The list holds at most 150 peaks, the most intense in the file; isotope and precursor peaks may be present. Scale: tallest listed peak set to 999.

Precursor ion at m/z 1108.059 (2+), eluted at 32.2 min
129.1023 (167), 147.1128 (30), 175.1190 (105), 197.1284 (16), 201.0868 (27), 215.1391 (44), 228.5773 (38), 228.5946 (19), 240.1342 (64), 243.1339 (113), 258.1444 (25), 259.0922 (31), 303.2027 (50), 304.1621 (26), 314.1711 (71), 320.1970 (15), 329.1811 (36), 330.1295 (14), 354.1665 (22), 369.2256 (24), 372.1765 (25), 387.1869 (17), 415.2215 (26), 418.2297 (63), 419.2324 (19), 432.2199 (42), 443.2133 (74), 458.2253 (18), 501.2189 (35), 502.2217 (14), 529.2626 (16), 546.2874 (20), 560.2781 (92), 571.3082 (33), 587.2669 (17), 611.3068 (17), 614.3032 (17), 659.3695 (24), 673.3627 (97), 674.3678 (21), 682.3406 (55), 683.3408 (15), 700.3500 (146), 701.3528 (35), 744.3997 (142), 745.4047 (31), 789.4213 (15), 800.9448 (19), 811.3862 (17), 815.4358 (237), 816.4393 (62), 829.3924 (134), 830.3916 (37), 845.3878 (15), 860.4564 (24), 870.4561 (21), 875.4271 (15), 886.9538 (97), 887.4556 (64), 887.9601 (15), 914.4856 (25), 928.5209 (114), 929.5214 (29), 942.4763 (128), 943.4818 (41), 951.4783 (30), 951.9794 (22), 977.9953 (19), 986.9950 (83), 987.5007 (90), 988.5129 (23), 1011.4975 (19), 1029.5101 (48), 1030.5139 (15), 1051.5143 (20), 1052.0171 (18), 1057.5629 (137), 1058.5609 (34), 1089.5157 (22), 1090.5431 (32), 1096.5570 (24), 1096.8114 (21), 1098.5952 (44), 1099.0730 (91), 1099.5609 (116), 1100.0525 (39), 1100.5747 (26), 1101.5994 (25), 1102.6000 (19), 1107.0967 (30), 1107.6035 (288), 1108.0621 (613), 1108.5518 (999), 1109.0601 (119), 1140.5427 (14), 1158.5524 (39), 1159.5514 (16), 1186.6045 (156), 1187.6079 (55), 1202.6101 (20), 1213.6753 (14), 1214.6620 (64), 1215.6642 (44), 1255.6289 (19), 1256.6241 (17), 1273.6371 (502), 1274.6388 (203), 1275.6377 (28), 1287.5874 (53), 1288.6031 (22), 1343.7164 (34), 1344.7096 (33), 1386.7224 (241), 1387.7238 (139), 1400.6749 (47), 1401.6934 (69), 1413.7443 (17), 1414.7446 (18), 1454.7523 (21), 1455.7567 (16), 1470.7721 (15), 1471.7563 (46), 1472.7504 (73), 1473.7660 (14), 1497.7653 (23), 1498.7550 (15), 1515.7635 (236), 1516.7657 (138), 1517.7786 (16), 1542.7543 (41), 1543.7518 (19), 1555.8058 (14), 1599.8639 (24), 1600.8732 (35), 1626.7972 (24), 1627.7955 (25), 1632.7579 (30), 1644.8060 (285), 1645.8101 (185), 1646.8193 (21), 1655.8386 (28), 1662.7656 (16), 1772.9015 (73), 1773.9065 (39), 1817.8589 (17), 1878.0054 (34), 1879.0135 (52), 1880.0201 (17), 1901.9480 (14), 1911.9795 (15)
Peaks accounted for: 1108.0621 [parent^2]; 1273.6371 [y11]; 1644.8060 [y14]; 1386.7224 [y12]; 815.4358 [y7]; 1515.7635 [y13]; 1274.6388 [y11+i]; 1645.8101 [y14+i]; 1186.6045 [y10]; 700.3500 [b6]; 744.3997 [y6]; 1387.7238 [y12+i]; 1516.7657 [y13+i]; 1057.5629 [y9]; 829.3924 [b7]; 942.4763 [b8]; 928.5209 [y8]; 243.1339 [b2]; 175.1190 [y1]; 673.3627 [y5]; 886.9538 [y15^2]; 560.2781 [y4]; 987.5007 [y17^2+i]; 986.9950 [y17^2]; 443.2133 [b4]; 1772.9015 [y15]; 314.1711 [b3]; 887.4556 [y15^2+i]; 240.1342 [int. EK-18]; 816.4393 [y7+i]; 1187.6079 [y10+i]; 682.3406 [b6-18]; 1287.5874 [b11]; 1029.5101 [b9]; 1400.6749 [b12]; 215.1391 [a2]; 432.2199 [y3]; 943.4818 [b8+i]; 1542.7543 [b14]; 1773.9065 [y15+i]; 1158.5524 [b10]; 830.3916 [b7+i]; 329.1811 [int. AEK]; 701.3528 [b6+i]; 1058.5609 [y9+i]; 571.3082 [b5]; 259.0922 [int. EE]; 745.4047 [y6+i]; 951.4783 [y16^2]; 929.5214 [y8+i]; 1275.6377 [y11+2i]; 1655.8386 [b15]; 201.0868 [int. EA]; 415.2215 [a4]; 304.1621 [y2]; 1627.7955 [y14-18+i]; 258.1444 [int. EK]; 914.4856 [a8]; 372.1765 [int. EEL]; 1626.7972 [y14-18]; 1497.7653 [y13-18]; 354.1665 [int. EEL-18]; 951.9794 [y16^2+i]; 674.3678 [y5+i]; 1646.8193 [y14+2i]; 1051.5143 [y18^2]; 1011.4975 [b9-18]; 977.9953 [y17-18^2]; 1255.6289 [y11-18]; 1543.7518 [b14+i]; 458.2253 [int. EAEK]; 1052.0171 [y18^2+i]; 1256.6241 [y11-18+i]; 387.1869 [int. EKE]; 811.3862 [b7-18]; 1517.7786 [y13+2i]; 1159.5514 [b10+i]; 683.3408 [b6-18+i]; 887.9601 [y15^2+2i]; 1030.5139 [b9+i]; 1140.5427 [b10-18]; 330.1295 [int. EAE]; 1901.9480 [y16]
Possible identities: {"LEAEKEELSEEIAALQQER": 0.99}
Elemental formula: C93H155N25O37 | Protein: Rootletin (CROCC, Q5TZA2) | Location: 1031-1049 | Measured neutral mass: 2214.103 Da

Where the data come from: The sample was prepared from Homo sapiens. The sample: material: stress granule immunoprecipitate; genotype: FUS P525L; treatment: anti-GFP pull-down (GFP-G3BP1); stress: sodium arsenite 0.5 mM. Cleavage enzyme: trypsin. For these measurements the instrument was Orbitrap Exploris 480 and fragmentation was done by HCD.